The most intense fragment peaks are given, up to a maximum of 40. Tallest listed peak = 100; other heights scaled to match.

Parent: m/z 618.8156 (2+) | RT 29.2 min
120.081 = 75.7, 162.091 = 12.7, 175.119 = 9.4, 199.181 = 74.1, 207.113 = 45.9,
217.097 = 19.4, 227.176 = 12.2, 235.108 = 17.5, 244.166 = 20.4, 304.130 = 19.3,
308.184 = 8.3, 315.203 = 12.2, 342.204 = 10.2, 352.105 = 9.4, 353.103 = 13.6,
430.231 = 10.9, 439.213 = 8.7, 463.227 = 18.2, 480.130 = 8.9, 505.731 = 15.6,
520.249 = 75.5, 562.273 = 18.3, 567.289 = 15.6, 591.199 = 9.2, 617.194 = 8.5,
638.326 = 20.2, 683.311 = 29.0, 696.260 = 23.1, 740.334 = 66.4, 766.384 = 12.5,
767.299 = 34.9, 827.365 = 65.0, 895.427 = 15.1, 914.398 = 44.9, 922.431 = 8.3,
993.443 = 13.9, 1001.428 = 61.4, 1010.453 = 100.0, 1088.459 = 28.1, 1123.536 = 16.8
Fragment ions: {"244.166": "y2+", "315.203": "y3+", "430.231": "y4+", "567.289": "y5+", "638.326": "y6+", "766.384": "y7+", "895.427": "y8+", "1010.453": "y9+", "505.731": "y9++", "1123.536": "y10+", "562.273": "y10++", "227.176": "b2+", "342.204": "b3+", "922.431": "b8+", "439.213": "y8-H2O++", "199.181": "a2+"}
Proposed peptide: IIDEQAHDAPK
Estimated probability: 99%
Mods: none; Theoretical neutral mass: 1235.6146 Da; Mass error: +1.6 ppm; Bonds covered: 9 of 10; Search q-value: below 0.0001; From protein: Possible bifunctional enzyme long-chain acyl-CoA synthase and lipase (Rv1683, O33185); Neutral mass: 1235.617 Da; Stretches of unproven order: P10-K11
Probable co-eluting peptide: FSSSSGYGGGSSR (2+), giving y1+ 175.119, b2+ 235.108, y5+ 463.227, y6+ 520.249, y7+ 683.311, y8+ 740.334, y9+ 827.365, y10+ 914.398, y11+ 1001.428, y12+ 1088.459

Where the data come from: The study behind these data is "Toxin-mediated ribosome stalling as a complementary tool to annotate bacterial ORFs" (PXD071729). The biological source of the sample is Mycobacterium tuberculosis H37Rv. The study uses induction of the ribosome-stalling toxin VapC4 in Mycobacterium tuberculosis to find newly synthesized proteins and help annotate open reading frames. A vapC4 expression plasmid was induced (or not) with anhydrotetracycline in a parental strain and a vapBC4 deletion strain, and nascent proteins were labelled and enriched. The peptides come from proteins digested with trypsin. The spectra were recorded on Orbitrap Eclipse.